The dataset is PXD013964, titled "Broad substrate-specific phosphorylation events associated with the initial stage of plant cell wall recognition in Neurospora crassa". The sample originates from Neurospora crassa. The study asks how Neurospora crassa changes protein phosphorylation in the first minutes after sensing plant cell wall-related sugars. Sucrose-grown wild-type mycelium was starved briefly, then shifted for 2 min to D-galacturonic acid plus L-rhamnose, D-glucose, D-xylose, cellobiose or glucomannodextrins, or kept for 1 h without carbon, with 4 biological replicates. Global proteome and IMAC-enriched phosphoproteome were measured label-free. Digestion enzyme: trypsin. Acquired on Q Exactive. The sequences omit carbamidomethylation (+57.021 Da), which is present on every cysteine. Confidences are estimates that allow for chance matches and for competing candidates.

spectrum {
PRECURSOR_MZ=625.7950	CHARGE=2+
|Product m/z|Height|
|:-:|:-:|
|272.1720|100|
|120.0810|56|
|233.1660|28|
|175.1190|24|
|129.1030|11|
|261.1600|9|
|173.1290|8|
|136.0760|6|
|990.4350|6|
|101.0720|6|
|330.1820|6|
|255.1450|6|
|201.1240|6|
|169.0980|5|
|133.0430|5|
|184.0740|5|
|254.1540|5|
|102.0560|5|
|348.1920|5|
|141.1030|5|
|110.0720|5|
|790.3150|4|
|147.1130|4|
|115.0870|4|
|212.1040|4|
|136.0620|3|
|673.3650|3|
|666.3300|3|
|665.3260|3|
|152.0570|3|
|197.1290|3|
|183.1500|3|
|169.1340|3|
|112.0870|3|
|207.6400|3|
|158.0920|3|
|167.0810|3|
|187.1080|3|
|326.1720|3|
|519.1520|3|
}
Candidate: FLSLCNEDPR
Probability: 99%
Close rivals: none found
Formula: C53H83N15O18S
Mass error: -0.5 ppm
Backbone bonds with an ion: 5 of 9
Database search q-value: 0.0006
Protein match: 2-oxoglutarate dehydrogenase, mitochondrial (tca-7, Q7SC30)
Species: Neurospora crassa
What each peak is: 175.12 -> y1, 272.17 -> y2, 790.32 -> y6, 990.44 -> y8, 261.16 -> b2, 348.19 -> b3, 158.09 -> y1-17, 255.15 -> y2-17, 330.18 -> b3-18, 233.17 -> a2, 173.13 -> int LS-28, 201.12 -> int LS, 519.15 -> int CNED, 102.06 -> Imm-E, 112.09 -> Imm-R-17, 120.08 -> Imm-F, 133.04 -> Imm-C(cam)